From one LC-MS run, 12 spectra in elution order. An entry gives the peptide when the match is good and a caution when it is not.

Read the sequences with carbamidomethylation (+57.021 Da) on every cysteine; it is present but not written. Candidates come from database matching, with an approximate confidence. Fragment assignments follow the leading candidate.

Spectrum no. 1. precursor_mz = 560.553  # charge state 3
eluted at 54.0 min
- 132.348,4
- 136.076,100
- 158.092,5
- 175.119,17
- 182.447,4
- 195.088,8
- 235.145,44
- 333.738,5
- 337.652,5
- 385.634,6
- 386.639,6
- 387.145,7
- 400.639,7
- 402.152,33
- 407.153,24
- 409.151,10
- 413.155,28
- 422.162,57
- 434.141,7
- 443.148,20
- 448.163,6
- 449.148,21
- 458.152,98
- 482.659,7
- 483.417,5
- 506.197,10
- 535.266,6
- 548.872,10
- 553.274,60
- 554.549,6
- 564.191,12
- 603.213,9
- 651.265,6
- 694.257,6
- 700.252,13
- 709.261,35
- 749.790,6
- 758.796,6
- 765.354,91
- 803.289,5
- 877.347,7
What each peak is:
136.076 → Imm-Y
458.152 → b8++
765.354 → y6
553.274 → y4
235.145 → a2
709.261 → y12++
449.148 → b8-H2O++
175.119 → y1
700.252 → y12-H2O++
564.191 → b10++
506.197 → y13+++
603.213 → y10-H2O++
195.088 → internal GH
758.796 → y13++
554.549 → parent-H2O+++
535.266 → y4-H2O
749.790 → y13-H2O++
158.092 → y1-NH3
Likeliest peptide: YVGHSMSDPDSQYR + a calcium ion in place of two protons (+37.947 Da) (site open) - 0.40

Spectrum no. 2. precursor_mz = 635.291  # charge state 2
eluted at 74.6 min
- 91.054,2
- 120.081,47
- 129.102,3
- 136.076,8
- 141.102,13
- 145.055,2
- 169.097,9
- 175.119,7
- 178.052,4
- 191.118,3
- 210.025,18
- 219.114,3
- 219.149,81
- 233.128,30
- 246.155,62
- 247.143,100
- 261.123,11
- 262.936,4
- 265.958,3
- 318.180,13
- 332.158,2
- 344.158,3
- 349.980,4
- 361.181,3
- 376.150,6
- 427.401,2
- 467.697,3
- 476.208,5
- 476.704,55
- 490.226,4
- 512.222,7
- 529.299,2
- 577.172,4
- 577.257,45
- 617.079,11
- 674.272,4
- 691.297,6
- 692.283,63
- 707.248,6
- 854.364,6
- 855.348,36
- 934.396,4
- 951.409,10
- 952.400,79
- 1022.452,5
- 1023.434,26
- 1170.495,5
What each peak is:
247.143 → b2
219.149 → a2
952.400 → y8
692.283 → y6
246.155 → y2
476.704 → y8++
120.081 → Imm-F
577.257 → y5
855.348 → y7
233.128 → internal PY-CO
1023.434 → y9
318.180 → b3
141.102 → internal AP-CO
261.123 → internal PY
169.097 → internal AP
136.076 → Imm-Y
512.222 → y9++
175.119 → y1
376.150 → internal PYN(deam)
707.248 → internal PYN(deam)SED
1170.495 → y10
674.272 → y6-H2O
490.226 → y4
934.396 → y8-H2O
361.181 → y3
191.118 → internal FA-CO
219.114 → internal FA
467.697 → y8-H2O++
344.158 → y3-NH3
332.158 → internal APY
Likeliest peptide: VFAPYN(deam)SEDAR - 0.98
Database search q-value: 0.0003; Order not fixed by the main ion series: none

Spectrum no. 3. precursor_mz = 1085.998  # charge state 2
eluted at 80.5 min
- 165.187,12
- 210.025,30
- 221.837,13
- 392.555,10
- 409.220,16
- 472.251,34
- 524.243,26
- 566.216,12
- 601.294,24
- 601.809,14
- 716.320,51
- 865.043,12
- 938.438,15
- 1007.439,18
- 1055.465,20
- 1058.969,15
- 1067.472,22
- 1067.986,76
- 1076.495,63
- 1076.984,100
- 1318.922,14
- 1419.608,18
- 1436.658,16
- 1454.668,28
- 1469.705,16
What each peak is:
1076.984 → parent-NH3++
1076.495 → parent-H2O++
716.320 → b6
472.251 → b4
1454.668 → y13
524.243 → y4
601.294 → b5
1007.439 → y18++
409.220 → y3
1436.658 → y13-H2O
Likeliest peptide: RSLDEN(deam)GFPTDARADDYAR isolated at M+1 - 0.80

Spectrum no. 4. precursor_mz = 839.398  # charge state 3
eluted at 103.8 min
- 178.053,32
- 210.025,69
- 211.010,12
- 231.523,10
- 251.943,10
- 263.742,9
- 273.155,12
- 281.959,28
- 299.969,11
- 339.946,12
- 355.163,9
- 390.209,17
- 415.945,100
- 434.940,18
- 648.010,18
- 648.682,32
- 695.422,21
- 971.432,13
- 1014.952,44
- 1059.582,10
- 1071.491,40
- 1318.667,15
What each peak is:
1014.952 → y19++
1071.491 → y20++
390.209 → y4
971.432 → y18++
273.155 → internal GSK
Likeliest peptide: TGSKLSDAAMEFTRVDSVDDTGGR isolated at M+1 - 0.60

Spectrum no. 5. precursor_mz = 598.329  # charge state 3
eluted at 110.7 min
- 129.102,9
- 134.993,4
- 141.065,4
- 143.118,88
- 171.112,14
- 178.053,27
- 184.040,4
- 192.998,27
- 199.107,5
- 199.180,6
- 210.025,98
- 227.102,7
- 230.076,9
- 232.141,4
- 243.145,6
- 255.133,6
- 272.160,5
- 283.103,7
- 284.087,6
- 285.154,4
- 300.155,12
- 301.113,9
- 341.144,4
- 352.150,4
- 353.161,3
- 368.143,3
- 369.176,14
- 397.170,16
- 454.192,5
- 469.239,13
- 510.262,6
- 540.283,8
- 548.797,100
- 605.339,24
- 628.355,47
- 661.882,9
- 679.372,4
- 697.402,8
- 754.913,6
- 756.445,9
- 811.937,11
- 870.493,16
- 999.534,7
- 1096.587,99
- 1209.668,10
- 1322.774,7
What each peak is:
548.797 → y9++
1096.587 → y9
143.118 → a2
628.355 → y5
605.339 → y10++
870.493 → y7
171.112 → b2
469.239 → internal PENK
300.155 → internal N(deam)AL
811.937 → y14++
1209.668 → y10
661.882 → y11++
230.076 → internal NN(deam)
756.445 → y6
301.113 → internal NN(deam)A
540.283 → y9-NH3++
227.102 → internal PE
999.534 → y8
243.145 → internal NK
754.913 → y13++
454.192 → b5-NH3
199.107 → internal PE-CO
341.144 → internal PEN
285.154 → b3
232.141 → y2
679.372 → b7-H2O
Likeliest peptide: GINN(deam)ALLPENKPWLGR - 0.98
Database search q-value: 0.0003; Order not fixed by the main ion series: G1-I2, N4-A5, P12-L14, G15-R16

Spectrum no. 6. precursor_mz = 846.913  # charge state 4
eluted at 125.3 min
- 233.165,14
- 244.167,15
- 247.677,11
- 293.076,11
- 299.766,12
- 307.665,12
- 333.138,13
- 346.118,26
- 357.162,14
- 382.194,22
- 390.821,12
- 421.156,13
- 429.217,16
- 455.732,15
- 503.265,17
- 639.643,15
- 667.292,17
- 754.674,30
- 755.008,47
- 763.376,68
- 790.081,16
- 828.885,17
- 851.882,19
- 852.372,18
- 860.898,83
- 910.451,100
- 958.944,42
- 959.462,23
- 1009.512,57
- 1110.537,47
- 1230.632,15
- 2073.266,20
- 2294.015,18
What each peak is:
910.451 → y7
860.898 → b15++
763.376 → y6
1009.512 → y8
755.008 → b20+++ isotope
958.944 → b17++
754.674 → b20+++
346.118 → internal CNA
382.194 → y6++
851.882 → b15-H2O++
852.372 → b15-NH3++
503.265 → y4
244.167 → y2
639.643 → b17+++
455.732 → y7++
357.162 → internal PVC
421.156 → internal PYC
Likeliest peptide: ERSWETKTVGEESSNPVCNALVFPYCVPK isolated at M+1 - 0.85
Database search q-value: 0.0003; Order not fixed by the main ion series: E1-N15, P16-V17, C18-A20, P24-Y25, C26-V27, P28-K29

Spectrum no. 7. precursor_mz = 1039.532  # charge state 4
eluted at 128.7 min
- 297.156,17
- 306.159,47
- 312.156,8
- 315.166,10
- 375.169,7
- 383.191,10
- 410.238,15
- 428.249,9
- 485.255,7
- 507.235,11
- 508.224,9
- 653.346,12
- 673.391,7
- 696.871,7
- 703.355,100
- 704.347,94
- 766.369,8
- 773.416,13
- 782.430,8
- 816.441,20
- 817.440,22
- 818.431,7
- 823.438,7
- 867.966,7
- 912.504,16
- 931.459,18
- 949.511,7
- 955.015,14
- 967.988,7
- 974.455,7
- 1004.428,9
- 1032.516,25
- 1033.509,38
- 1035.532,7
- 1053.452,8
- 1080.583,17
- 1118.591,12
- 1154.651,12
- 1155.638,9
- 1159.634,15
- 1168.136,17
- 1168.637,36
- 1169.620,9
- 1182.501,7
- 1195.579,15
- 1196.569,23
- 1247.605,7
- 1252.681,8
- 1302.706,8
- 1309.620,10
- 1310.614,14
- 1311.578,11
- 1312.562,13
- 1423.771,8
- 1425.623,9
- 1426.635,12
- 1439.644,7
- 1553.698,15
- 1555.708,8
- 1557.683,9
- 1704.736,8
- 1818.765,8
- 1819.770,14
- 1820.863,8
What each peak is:
703.355 → y6
306.159 → y2
1168.637 → b23++ isotope
1032.516 → y9
816.441 → y7
931.459 → y8
1080.583 → b10
1168.136 → b23++
297.156 → b3-H2O
912.504 → b8
410.238 → b4-H2O
1159.634 → b11-H2O
1195.579 → y10
1553.698 → y13
1310.614 → y11
773.416 → b15-H2O++
653.346 → internal PKQMPA
507.235 → y4
315.166 → b3
383.191 → internal APDV
428.249 → b4
312.156 → internal PDV
1820.863 → y16
1439.644 → y12
485.255 → internal PKQM
823.438 → b16-NH3++
Likeliest peptide: VQSIPKQMPAPDVATVAATSKLTPAVNEN(deam)YTDIPVSNMR - 0.80; or VQSIPKQMPAPDVATVAATSKLTPAVN(deam)ENYTDIPVSNMR - 0.10

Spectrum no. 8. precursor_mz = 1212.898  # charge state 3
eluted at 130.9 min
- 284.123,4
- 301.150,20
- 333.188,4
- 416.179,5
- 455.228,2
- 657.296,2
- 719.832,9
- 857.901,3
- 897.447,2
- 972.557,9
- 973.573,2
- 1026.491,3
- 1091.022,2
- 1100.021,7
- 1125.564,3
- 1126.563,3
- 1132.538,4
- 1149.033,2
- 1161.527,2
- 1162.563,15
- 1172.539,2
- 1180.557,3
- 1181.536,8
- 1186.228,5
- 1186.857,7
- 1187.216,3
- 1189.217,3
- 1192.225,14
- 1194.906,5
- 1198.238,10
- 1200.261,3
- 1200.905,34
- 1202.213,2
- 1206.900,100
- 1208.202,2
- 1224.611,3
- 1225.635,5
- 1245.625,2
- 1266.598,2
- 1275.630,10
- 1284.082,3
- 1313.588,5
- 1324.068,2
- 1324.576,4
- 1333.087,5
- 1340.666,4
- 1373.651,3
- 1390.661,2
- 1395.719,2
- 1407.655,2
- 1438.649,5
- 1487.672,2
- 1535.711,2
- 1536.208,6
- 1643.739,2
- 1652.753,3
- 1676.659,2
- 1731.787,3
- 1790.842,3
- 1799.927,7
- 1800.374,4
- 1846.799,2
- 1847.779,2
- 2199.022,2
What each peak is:
1206.900 → parent-H2O+++
1162.563 → b20++
972.557 → y9
719.832 → b12++
1100.021 → y20++
416.179 → internal QEGT
1313.588 → y12
1333.087 → b23++
1438.649 → b12
1324.576 → b23-NH3++
333.188 → y3
1731.787 → b31++
1189.217 → y31+++
857.901 → b14++
1652.753 → b29++
1091.022 → y20-H2O++
1266.598 → b10
657.296 → y12++
1324.068 → b23-H2O++
1149.033 → y21-NH3++
1643.739 → b29-H2O++
2199.022 → y20
Likeliest peptide: AAYQPEMYRRGDYIPGLQVDGMDVLAVQEGTR with a calcium ion in place of two protons (+37.947 Da) (unlocalised) - 0.40

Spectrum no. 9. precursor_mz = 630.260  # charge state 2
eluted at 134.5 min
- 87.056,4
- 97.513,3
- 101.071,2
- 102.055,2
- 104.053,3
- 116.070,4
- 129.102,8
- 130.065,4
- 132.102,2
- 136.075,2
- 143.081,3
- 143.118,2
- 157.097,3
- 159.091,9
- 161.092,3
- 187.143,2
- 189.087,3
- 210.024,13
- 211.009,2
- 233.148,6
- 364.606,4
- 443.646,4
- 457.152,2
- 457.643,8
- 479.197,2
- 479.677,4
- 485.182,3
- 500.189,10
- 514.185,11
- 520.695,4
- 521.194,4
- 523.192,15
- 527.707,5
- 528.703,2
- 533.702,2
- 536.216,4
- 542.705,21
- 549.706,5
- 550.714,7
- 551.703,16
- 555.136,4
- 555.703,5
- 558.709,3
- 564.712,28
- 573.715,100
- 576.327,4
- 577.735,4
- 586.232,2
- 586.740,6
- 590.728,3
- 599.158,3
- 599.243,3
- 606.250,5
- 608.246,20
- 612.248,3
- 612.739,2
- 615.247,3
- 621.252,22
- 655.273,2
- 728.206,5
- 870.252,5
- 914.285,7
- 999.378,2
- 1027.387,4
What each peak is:
621.252 → parent-H2O++
159.091 → Imm-W
914.285 → b7
233.148 → y2
728.206 → b6
87.056 → Imm-N
1027.387 → b8
161.092 → a2
599.158 → b5
189.087 → b2
132.102 → y1
999.378 → a8
102.055 → Imm-E
Likeliest peptide: STNEEEWLTL with a calcium ion in place of two protons (+37.947 Da); the site is not settled - 0.40

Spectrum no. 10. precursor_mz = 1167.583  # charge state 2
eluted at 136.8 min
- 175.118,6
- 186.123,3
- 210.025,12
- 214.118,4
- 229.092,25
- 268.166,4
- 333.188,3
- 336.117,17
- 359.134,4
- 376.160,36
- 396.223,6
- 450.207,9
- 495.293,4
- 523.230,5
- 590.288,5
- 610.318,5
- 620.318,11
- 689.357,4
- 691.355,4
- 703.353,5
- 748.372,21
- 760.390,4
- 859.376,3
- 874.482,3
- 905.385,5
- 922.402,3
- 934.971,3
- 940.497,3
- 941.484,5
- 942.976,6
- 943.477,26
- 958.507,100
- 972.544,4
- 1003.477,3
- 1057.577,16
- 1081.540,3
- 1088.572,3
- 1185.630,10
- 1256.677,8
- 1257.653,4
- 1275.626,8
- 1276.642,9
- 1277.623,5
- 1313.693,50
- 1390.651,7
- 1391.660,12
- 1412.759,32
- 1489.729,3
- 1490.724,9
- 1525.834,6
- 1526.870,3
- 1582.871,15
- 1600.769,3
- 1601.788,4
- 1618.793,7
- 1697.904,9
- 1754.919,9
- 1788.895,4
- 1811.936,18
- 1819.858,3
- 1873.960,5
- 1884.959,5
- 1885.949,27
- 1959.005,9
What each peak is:
1885.949 → y18 isotope
943.477 → b9
336.117 → b3
1391.660 → y13 isotope
1490.724 → y14 isotope
1275.626 → y12
1390.651 → y13
942.976 → y18++
175.118 → y1
1884.959 → y18
590.288 → y5
760.390 → y7
972.544 → y9
689.357 → y6
1489.729 → y14
333.188 → y3
1600.769 → y15-NH3
Likeliest peptide: GDYIPGLQVDGMDVLAVQEGTR isolated at M+1 - 0.25

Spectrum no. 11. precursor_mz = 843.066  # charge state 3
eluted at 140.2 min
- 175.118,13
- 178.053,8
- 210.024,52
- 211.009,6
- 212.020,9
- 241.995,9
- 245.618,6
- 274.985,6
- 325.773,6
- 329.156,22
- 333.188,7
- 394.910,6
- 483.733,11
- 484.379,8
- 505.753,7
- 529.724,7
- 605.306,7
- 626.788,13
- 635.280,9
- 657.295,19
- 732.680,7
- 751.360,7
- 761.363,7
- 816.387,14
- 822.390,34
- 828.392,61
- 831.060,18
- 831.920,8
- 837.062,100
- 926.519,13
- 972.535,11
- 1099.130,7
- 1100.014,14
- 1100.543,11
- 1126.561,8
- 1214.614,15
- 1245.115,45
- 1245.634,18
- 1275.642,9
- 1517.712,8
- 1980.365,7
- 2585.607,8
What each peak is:
837.062 → parent-H2O+++
329.156 → b3
657.295 → y12++
1214.614 → b11
1100.014 → y20++
175.118 → y1
1517.712 → b14
605.306 → b5
333.188 → y3
505.753 → y9++
Likeliest peptide: RGDYIPGLQVDGMDVLAVQEGTR, carrying a calcium ion in place of two protons (+37.947 Da) at an undetermined site - 0.35

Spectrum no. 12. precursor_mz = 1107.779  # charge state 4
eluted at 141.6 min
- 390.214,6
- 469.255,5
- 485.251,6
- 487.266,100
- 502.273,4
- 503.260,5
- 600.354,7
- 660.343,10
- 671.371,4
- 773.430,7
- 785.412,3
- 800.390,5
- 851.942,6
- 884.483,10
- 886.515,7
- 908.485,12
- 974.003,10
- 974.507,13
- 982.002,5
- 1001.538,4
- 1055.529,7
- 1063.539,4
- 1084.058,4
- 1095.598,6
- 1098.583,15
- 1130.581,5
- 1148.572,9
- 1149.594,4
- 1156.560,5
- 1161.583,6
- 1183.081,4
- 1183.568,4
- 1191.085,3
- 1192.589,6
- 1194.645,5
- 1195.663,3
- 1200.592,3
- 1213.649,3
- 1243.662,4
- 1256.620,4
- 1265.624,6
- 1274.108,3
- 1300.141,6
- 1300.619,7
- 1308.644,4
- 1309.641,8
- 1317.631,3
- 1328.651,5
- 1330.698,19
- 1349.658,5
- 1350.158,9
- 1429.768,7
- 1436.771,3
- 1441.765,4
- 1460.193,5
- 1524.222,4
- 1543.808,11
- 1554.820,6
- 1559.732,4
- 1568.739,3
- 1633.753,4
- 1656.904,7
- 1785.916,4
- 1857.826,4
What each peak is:
487.266 → y4
974.507 → b17++ isotope
908.485 → b16++
974.003 → b17++
1350.158 → b24-NH3++
1148.572 → b20++
1309.641 → y11 isotope
1300.619 → b23-NH3++
1055.529 → b18++
600.354 → y5
1265.624 → b22++
851.942 → b15++
390.214 → y3
1300.141 → b23-H2O++
1095.598 → b10
1161.583 → y10
469.255 → y4-H2O
800.390 → b7
1194.645 → b11
1349.658 → b24-H2O++
1559.732 → b28++
1524.222 → b27++
1183.568 → b21-NH3++
1308.644 → y11
1084.058 → b19++
1183.081 → b21-H2O++
1256.620 → b22-H2O++
1436.771 → b13
Likeliest peptide: TAIRDENPVVVLEHELMYGESFSVSDEAM(ox)GEDFLIPWGK isolated at M+2 - 0.90
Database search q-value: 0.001; Order not fixed by the main ion series: T1-N7, P8-V10, L12-E13, H14-E15, S21-F22, S23-E27, G30-L34, W37-K39

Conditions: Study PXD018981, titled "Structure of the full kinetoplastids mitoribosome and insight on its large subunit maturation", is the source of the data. The study covers Leishmania tarentolae and Trypanosoma cruzi cruzi. Cleavage enzyme: trypsin. Spectrometer: Q Exactive.